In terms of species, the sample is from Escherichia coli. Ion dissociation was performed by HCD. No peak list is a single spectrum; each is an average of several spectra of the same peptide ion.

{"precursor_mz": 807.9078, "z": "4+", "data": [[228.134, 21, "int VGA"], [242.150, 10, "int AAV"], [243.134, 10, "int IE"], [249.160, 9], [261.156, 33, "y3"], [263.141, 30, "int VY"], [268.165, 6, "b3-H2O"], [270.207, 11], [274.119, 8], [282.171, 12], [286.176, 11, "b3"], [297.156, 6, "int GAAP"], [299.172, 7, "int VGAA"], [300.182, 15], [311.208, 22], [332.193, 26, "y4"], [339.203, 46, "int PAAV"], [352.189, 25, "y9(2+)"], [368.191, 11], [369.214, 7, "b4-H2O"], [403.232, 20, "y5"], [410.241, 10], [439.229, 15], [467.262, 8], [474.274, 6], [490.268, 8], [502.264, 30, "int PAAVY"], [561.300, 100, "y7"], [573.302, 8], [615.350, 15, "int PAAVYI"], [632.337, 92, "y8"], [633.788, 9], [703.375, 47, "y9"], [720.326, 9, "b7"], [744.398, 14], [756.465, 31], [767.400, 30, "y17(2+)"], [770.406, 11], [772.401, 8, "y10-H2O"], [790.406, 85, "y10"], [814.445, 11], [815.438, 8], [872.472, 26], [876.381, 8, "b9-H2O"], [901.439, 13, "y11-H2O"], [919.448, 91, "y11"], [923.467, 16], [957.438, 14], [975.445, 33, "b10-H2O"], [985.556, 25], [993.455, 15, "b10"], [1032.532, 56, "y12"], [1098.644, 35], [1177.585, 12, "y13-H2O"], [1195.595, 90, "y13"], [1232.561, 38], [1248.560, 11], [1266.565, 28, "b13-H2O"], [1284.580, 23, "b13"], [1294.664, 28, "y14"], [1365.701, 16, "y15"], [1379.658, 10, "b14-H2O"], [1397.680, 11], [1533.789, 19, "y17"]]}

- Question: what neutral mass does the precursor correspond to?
  First m/z − 1.00728, then × 4: 3227.602 Da.

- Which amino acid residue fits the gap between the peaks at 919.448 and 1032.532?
  Here the gap is 113.084, a match for leucine or isoleucine (L/I) with its residue mass of 113.084.

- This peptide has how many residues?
  35 residues in total.

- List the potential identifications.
  ALTTDSMSSVFSGLVGAAPAAVYIESAAGTAAGGK [confident, 99%]

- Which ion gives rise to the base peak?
  At m/z 561.300 the ion is y7, which denotes the last 7 residues (GTAAGGK), charge 1+.

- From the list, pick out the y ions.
  y3, y4, y5, y7, y8, y9, y10, y11, y12, y13, y14, y15 and y17.

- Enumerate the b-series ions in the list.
  b3, b7, b10 and b13.